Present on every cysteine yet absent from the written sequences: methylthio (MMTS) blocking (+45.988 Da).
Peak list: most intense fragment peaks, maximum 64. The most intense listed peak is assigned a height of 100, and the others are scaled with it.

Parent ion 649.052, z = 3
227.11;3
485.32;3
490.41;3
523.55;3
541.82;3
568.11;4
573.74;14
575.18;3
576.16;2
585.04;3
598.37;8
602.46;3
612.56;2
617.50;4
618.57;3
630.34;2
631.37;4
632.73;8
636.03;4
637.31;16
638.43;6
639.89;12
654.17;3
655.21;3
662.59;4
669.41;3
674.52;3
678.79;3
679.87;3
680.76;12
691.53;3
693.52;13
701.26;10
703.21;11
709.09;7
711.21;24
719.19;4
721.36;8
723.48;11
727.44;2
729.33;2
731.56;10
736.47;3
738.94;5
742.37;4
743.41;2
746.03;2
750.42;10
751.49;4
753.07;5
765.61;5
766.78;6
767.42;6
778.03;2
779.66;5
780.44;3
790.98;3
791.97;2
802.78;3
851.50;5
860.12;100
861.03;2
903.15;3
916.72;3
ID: IIWANIKENLIFPFVK
Probability: 0.90
PTMs: none; Elemental formula: C97H149N21O21; Backbone bonds with an ion: 6 of 15; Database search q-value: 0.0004; Protein: Isocitrate dehydrogenase [NADP] (BEMITA_LOCUS7222, A0A9P0F4Z7); Species: Bemisia tabaci; Precursor neutral mass: 1944.134 Da; Order taken from the database: W3-A4, N5-I6, K7-L10, P13-K16
Assignments: 860.12 (y14++); 711.21 (b6); 637.31 (y5); 573.74 (y14+++); 693.52 (b6-H2O); 750.42 (y6); 731.56 (y12++); 638.43 (y5 iso1); 751.49 (y6 iso1); 227.11 (b2); 490.41 (y4)

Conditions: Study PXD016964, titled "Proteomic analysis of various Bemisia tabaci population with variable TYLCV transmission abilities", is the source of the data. Species of origin: Bemisia tabaci. Experimental condition: material: whole adult insects; medium: cotton seedlings. Protease for the digest: trypsin. MS instrument: LTQ Orbitrap Velos. Fragment m/z values are accurate only to about 0.5.